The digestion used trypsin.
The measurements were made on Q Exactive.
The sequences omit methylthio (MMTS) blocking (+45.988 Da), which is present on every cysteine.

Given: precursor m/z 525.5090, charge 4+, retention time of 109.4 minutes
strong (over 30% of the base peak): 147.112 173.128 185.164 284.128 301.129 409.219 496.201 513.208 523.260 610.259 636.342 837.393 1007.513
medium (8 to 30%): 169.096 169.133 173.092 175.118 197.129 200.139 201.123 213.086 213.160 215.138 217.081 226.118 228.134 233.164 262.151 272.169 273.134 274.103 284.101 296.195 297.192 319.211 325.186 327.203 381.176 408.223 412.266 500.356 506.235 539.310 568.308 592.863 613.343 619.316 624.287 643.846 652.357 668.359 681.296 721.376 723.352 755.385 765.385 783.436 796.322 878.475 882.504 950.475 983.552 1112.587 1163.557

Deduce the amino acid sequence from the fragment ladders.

Precursor m/z 525.5090, charge 4+, neutral mass 2098.007 Da.

Beginning at water plus a proton (19.018), read the y ions from the C-terminus:
y1 175.118: +156.100 = R
y2 262.151: +87.033 = S
y3 409.219: +147.068 = F
y4 523.260: +114.041 = N
y5 636.342: +113.082 = L/I
y6 765.385: +129.043 = E
y7 878.475: +113.090 = L/I
y8 1007.513: +129.038 = E
Delta mass, final y ion to intact peptide (MH+): 1091.50 = residues not identified by this step

Reading the b ions from the N-terminus, with a proton (1.007) as the start:
b2 301.129: +300.122 = a gap that fits H + Y, or N + W (order open)
b4 513.208: +212.079 = a gap that fits D + P (order open)
b5 610.259: +97.051 = P
b6 681.296: +71.037 = A
b7 796.322: +115.026 = D

Joining the ladders at b 796.322 and y 1007.513: 296.19 = residues not identified by this step

These singly charged ions give only part of the sequence: [300.122 Da][212.079 Da]PAD[296.19 Da]ELELNFSR. Read L as L or I.

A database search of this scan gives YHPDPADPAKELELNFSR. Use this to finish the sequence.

- YH: calculated 300.122, observed 300.122
- PD: calculated 212.080, observed 212.079
- PAK: calculated 296.185, observed 296.19
Calculated mass 2098.012 Da; observed 2098.007 Da.

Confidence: very strong
Annotated peaks: y1 175.118; y2 262.151; y3 409.219; y4 523.260; y5 636.342; y6 765.385; y7 878.475; y8 1007.513; y9++ 568.308; y11++ 652.357; b2 301.129; b4 513.208; b5 610.259; b6 681.296; b7 796.322; y4-NH3 506.235; y5-NH3 619.316; b15-NH3++ 837.393; a2 273.134; int(PA) 169.096; int(AK) 200.139; int(PD) 213.086; int(LN) 228.134; int(PAK) 297.192; int(PDPA) 381.176; int(PDPAD) 496.201; int(PAKELE) 668.359